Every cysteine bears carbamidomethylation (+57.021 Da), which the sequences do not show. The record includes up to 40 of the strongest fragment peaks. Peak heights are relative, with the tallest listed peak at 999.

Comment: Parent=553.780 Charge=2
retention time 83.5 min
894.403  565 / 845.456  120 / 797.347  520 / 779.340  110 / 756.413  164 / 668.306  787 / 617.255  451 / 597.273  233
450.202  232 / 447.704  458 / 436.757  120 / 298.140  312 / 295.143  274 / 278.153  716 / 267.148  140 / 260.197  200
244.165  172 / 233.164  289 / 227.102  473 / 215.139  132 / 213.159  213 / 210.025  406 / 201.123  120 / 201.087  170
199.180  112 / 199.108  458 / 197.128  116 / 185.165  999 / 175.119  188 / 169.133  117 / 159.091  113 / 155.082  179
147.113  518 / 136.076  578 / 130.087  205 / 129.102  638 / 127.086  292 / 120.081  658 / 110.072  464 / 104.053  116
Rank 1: LVPEAFGDMK (prob. 99%)
Modifications: none | Elemental formula: C50H79N11O15S | Intensity explained: 69% | Backbone bonds with an ion: 7 of 9 | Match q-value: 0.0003 | Order taken from the database: L1-V2, G7-D8
Fragment ions:
894.403  565 (y8) / 845.456  120 (unassigned) / 797.347  520 (y7) / 779.340  110 (y7-H2O) / 756.413  164 (unassigned) / 668.306  787 (y6) / 617.255  451 (PEAFGD internal) / 597.273  233 (y5)
450.202  232 (y4) / 447.704  458 (y8^2) / 436.757  120 (unassigned) / 298.140  312 (PEA internal) / 295.143  274 (unassigned) / 278.153  716 (y2) / 267.148  140 (unassigned) / 260.197  200 (unassigned)
244.165  172 (unassigned) / 233.164  289 (unassigned) / 227.102  473 (PE internal) / 215.139  132 (unassigned) / 213.159  213 (b2) / 210.025  406 (unassigned) / 201.123  120 (unassigned) / 201.087  170 (EA internal)
199.180  112 (unassigned) / 199.108  458 (PE-CO internal) / 197.128  116 (VP internal) / 185.165  999 (a2) / 175.119  188 (unassigned) / 169.133  117 (VP-CO internal) / 159.091  113 (unassigned) / 155.082  179 (unassigned)
147.113  518 (y1) / 136.076  578 (unassigned) / 130.087  205 (y1-NH3) / 129.102  638 (y1-H2O) / 127.086  292 (unassigned) / 120.081  658 (imm F) / 110.072  464 (unassigned) / 104.053  116 (imm M)

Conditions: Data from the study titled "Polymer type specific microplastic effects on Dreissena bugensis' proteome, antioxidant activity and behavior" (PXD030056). The sample is from Dreissena rostriformis bugensis. Quagga mussels (Dreissena bugensis) were exposed for nine days to microplastic particles of polyamide, polyethylene terephthalate, polystyrene or polylactic acid, or to ground mussel shell as a natural particle control. Behaviour, antioxidant enzyme activity and the digestive gland proteome were compared between exposure groups. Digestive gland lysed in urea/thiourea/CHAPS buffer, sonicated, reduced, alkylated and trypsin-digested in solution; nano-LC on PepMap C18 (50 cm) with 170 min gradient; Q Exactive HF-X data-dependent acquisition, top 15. Sample conditions: material: digestive gland. Protein digestion was performed with trypsin. The instrument in this experiment was Q Exactive HF-X.